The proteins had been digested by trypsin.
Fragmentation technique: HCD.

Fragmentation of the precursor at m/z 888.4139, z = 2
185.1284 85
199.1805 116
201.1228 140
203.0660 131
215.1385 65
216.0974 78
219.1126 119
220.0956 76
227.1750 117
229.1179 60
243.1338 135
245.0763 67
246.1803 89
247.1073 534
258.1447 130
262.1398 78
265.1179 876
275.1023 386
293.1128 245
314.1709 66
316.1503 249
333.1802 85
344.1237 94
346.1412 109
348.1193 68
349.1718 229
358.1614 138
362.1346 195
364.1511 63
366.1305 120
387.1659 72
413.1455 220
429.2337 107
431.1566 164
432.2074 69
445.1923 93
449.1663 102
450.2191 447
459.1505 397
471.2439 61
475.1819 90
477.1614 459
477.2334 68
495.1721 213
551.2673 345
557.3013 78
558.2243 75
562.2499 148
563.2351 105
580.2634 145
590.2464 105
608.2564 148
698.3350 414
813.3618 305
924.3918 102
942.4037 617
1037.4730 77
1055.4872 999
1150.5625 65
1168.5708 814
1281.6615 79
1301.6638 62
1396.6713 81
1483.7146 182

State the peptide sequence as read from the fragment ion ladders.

Charge 2+ and m/z 888.4139 put the neutral mass of the precursor at 1774.813 Da.

y ions in order from the C-terminus, measured from water plus a proton (19.018):
y2 262.1398: +243.1220 = perhaps D + K, or R + S (order unknown)
y3 349.1718: +87.0320 = S
y4 450.2191: +101.0473 = T
y5 551.2673: +101.0482 = T
y6 698.3350: +147.0677 = F
y7 813.3618: +115.0268 = D
y8 942.4037: +129.0419 = E
y9 1055.4872: +113.0835 = L/I
y10 1168.5708: +113.0836 = L/I
y11 1281.6615: +113.0907 = L/I
y12 1396.6713: +115.0098 = D
y13 1483.7146: +87.0433 = S
From: last y ion; to: whole peptide (MH+); difference: 292.11 = perhaps E + Y (order unknown)

Reading from the N-terminal end, the b series starts at a proton (1.007):
b2 293.1128: +292.1055 = perhaps E + Y (order unknown)
b4 495.1721: +202.0593 = perhaps A + M, or C + V, or D + S (order unknown)
b5 608.2564: +113.0843 = L/I

That gives [gap 292.1055]SDLLLEDFTTS[gap 243.1220]; these steps do not settle the rest. Leu and Ile weigh the same, so both are written L.

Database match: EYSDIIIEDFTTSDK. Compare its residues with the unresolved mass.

- EY: calculated 292.106, observed 292.1055
- DK: calculated 243.122, observed 243.1220
Whole peptide: calculated 1774.815 Da, measured 1774.813.

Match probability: 0.99
Peak identities:
1055.4872: y_9
265.1179: a_2
1168.5708: y_10
942.4037: y_8
477.1614: b_4-H2O
450.2191: y_4
698.3350: y_6
275.1023: b_2-H2O
551.2673: y_5
813.3618: y_7
316.1503: internal-SDI
293.1128: b_2
349.1718: y_3
495.1721: b_4
362.1346: b_3-H2O
1483.7146: y_13
608.2564: b_5
580.2634: a_5
201.1228: internal-DI-CO
358.1614: internal-IED
243.1338: internal-IE
203.0660: internal-SD
366.1305: internal-YSD
227.1750: internal-II
199.1805: internal-II-CO
346.1412: internal-DFT-H2O
429.2337: internal-SDII
590.2464: b_5-H2O
924.3918: y_8-H2O
1396.6713: y_12
1281.6615: y_11
262.1398: y_2
1037.4730: y_9-H2O
432.2074: y_4-H2O
348.1193: internal-YSD-H2O
245.0763: internal-ED
1150.5625: y_10-H2O
215.1385: internal-IE-CO
364.1511: internal-DFT
471.2439: internal-IIED
229.1179: internal-DI